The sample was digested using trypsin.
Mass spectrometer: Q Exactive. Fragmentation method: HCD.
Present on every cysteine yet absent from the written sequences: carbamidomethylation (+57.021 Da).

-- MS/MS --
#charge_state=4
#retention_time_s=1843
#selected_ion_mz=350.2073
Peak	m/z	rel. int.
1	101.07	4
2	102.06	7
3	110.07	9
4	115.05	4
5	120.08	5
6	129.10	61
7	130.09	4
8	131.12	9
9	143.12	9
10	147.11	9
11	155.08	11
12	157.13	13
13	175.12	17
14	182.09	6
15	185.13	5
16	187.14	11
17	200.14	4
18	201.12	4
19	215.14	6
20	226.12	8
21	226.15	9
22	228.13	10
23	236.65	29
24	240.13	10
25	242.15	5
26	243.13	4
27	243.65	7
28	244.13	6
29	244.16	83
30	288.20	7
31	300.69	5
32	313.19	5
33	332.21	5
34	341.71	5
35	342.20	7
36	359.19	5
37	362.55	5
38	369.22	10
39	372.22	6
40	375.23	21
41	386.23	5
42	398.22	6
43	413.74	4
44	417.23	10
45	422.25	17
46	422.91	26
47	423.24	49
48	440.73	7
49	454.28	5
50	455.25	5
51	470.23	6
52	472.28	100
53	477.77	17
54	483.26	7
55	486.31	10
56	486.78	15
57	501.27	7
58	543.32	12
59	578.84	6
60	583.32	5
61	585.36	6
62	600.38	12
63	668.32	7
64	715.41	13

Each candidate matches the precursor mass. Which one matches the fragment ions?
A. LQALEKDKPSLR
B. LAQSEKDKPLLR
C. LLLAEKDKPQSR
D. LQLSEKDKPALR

A = LQALEKDKPSLR. A count of matched b and y ions gives 16 for A, 6 for B, 2 for C and 5 for D.

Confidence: 99%
Matched peaks: y1 +R (175.12); y2 +L (288.20); y3 +S (375.23); y4 +P (472.28); y4^2 (236.65); y5 +K (600.38); y5^2 (300.69); y6 +D (715.41); y7^2 +K (422.25); y8^2 +E (486.78); y9^2 +L (543.32); y9^3 (362.55); y10^2 +A (578.84); y10^3 (386.23); b2 +LQ (242.15); b3 +A (313.19); y4-H2O (454.28); y4-NH3^2 (228.13); y7-NH3^2 (413.74); y8-H2O^2 (477.77); internal-KDK (372.22); internal-EKDK (501.27); imm Q (101.07); imm E (102.06)